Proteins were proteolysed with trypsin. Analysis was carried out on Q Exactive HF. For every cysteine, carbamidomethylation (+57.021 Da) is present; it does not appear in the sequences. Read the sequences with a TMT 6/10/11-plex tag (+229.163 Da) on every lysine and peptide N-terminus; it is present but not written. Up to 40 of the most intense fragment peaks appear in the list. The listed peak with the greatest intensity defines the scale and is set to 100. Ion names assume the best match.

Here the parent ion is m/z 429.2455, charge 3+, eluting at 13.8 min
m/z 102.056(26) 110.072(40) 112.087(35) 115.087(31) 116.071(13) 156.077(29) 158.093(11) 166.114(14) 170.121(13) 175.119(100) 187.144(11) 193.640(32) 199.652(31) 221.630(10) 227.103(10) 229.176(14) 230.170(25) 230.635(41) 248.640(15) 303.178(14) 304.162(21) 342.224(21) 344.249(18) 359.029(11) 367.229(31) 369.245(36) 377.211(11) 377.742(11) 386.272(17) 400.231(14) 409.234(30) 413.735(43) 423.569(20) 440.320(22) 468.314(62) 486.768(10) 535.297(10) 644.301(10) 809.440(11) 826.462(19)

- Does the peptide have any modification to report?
  None to report.

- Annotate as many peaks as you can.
  175.12,y1 +R
166.11,y2 2+ +R
230.64,y3 2+ +E
386.27,b1 +R
193.64,b1 2+
826.46,b5
413.74,b5 2+
158.09,y1-NH3
221.63,y3-H2O 2+
468.31,b2-NH3
809.44,b5-NH3
423.57,precursor-NH3 3+
227.10,internal PE
102.06,imm E
112.09,imm R-NH3
230.17,whole tag

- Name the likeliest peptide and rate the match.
  RVPEDERR (firm)

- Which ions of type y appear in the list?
  y1, y2 and y3.

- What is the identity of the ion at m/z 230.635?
  mz=230.635; ion=y3 2+; description=the last 3 residues (ERR), charge 2+

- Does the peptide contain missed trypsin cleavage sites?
  The peptide has 2, after R1 and R7.